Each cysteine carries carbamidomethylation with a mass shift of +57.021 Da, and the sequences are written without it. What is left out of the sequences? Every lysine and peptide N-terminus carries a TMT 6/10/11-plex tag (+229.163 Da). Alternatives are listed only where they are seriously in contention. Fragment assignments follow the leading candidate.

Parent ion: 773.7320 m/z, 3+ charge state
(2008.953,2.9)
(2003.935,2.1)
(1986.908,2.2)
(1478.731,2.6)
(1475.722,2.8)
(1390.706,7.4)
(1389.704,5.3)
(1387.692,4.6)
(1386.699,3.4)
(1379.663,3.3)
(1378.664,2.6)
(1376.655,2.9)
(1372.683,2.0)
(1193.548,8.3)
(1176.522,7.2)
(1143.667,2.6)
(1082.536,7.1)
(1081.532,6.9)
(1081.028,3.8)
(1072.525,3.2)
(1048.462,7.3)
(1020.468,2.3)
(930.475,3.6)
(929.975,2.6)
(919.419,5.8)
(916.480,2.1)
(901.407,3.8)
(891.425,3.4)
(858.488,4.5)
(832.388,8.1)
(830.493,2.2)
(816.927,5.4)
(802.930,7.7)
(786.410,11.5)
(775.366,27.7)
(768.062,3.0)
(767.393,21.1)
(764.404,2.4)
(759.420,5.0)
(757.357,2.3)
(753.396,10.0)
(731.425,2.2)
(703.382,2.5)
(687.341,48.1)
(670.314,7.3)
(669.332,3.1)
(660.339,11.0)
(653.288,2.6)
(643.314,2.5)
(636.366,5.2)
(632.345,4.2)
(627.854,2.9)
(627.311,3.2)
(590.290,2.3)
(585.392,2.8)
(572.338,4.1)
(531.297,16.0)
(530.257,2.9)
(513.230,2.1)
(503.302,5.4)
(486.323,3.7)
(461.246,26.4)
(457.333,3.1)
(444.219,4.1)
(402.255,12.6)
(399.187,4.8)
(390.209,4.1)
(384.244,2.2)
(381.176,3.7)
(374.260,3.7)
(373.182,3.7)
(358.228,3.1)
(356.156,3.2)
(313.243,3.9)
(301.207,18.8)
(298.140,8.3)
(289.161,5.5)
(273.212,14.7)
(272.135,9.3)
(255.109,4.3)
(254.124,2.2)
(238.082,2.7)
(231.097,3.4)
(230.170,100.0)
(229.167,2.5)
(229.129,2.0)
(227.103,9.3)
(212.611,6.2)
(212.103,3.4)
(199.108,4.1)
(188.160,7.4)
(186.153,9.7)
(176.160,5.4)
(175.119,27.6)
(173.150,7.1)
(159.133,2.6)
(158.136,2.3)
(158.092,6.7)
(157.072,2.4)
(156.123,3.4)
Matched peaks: 175.119: y1 +R; 289.161: y2 +N; 390.209: y3 +T; 461.246: y4 +A; 590.290: y5 +E; 687.341: y6 +P; 786.410: y7 +V; 1143.667: y8 +K; 572.338: y8++; 636.366: y9++ +Q; 301.207: b1 +A; 402.255: b2 +T; 531.297: b3 +E; 660.339: b4 +E; 775.366: b5 +D; 832.388: b6 +G; 919.419: b7 +S; 1048.462: b8 +E; 1176.522: b9 +Q; 767.393: b10++ +K; 816.927: b11++ +V; 929.975: b13++ +PE; 158.092: y1-NH3; 272.135: y2-NH3; 373.182: y3-NH3; 444.219: y4-NH3; 669.332: y6-H2O; 670.314: y6-NH3; 627.854: y9-NH3++; 764.404: y12-NH3++; 384.244: b2-H2O; 757.357: b5-H2O; 901.407: b7-H2O; 273.212: a1; 374.260: a2; 503.302: a3; 632.345: a4; 891.425: a7; 1020.468: a8; 768.062: precursor-NH3+++; 199.108: int PE-CO; 227.103: int PE; 231.097: int TE; 298.140: int PEA; 399.187: int PEAT; 457.333: int KV; 486.323: int QK; 513.230: int PEATN; 585.392: int QKV; 230.170: whole tag; 930.475: b13++ isotope
Proposed sequence: ATEEDGSEQKVPEATNR
Confidence: secure, 99%
Other contenders: none
Calculated monoisotopic mass: 2318.1756 Da; Matched intensity: 72%; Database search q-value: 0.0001; Protein match: Antithrombin-III (Serpinc1, P32261); Location: 63-79; Protein's organism: Mus musculus; Residues the ladder does not order: none

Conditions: In terms of species, the sample is from Mus musculus. Liver lysed in urea/CHAPS buffer, desalted, TMT-10-plex labelled; nano-UPLC (C18, 150 min gradient) on Q Exactive HF; search against mouse UniProt in ProteomeDiscoverer 2.2. Experimental condition: material: liver. Proteolysis was carried out with trypsin. Spectrometer: Q Exactive HF.